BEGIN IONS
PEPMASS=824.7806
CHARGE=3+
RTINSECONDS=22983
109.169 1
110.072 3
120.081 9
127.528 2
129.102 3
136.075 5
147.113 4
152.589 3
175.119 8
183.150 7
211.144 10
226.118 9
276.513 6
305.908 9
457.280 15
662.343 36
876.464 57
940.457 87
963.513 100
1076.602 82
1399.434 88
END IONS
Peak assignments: y9+ (963.513), b8+ (940.457), y10+ (1076.602), y8+ (876.464), y6+ (662.343), VPLF internal (457.280), PL internal (211.144), PQ internal (226.118), F immonium (120.081), y1+ (175.119), PL-CO internal (183.150)
Hits:
1. LNC[Carbamidomethyl]IDPQVPLFVISTLTEVASR (0.90)
Mods: carbamidomethylation on C3
Elemental formula: C110H182N28O34S
Intensity explained: 77%
Bonds covered: 6 of 21
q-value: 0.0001
Protein: TTI1 C-terminal TPR domain-containing protein (BN1205_022300, V5BL43)
Location: 2447-2468
Precursor neutral mass: 2471.320 Da
Stretches of unproven order: L1-V8, P9-V12, T15-L16, T17-S21

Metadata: Organisms in this study: Homo sapiens and Toxoplasma gondii RH. Experimental condition: strain: RH AP2XII-1 mAID / AP2XI-2 mAID; material: infected human foreskin fibroblast cells; genotype: AP2XII-1 and AP2XI-2 conditional double knockdown (auxin-inducible degron); treatment: indole-3-acetic acid (AP2 depletion); time: 48 h; medium: DMEM with 10% fetal bovine serum. The protease here was trypsin. Data acquired on Q Exactive HF.